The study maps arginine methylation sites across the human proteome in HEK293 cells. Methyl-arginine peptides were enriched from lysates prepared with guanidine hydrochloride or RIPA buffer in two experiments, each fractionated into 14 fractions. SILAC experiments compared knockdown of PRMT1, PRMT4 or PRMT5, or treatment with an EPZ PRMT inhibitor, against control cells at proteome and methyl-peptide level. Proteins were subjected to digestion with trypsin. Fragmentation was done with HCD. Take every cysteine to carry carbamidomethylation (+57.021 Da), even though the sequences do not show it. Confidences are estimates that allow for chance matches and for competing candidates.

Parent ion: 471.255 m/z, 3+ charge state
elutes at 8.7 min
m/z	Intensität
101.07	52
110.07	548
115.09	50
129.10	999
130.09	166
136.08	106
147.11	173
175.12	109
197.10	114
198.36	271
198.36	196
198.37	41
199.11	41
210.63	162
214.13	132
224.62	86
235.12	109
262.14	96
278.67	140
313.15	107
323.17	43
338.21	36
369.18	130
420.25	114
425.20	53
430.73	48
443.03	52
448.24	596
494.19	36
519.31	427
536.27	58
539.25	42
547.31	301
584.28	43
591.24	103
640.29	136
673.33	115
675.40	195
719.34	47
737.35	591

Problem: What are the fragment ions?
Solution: 147.11 y1 +K | 262.14 y2 +D | 425.20 y3 +Y | 539.25 y4 +N | 640.29 y5 +T | 737.35 y6 +P | 369.18 y6 2+ | 214.13 b2 +GR | 448.24 b4 +PH | 224.62 b4 2+ | 547.31 b5 +V | 675.40 b6 +K | 338.21 b6 2+ | 129.10 y1-H2O | 130.09 y1-NH3 | 719.34 y6-H2O | 197.10 b2-NH3 | 420.25 a4 | 519.31 a5 | 199.11 int(PT) | 235.12 int(PH) | 313.15 int(PTN) | 494.19 int(TNYD) | 591.24 int(PTNYD) | 110.07 immonium H | 136.08 immonium Y

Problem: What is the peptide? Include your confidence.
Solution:
* GRPHVKPTNYDK | near certain

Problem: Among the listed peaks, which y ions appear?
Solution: y1, y2, y3, y4, y5 and y6.

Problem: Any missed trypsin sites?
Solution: No missed cleavages.

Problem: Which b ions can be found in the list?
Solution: b2, b4, b5 and b6.

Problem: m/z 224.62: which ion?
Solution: The peak at m/z 224.62 is assigned to b4 2+, which represents the first 4 residues (GRPH), charge 2+.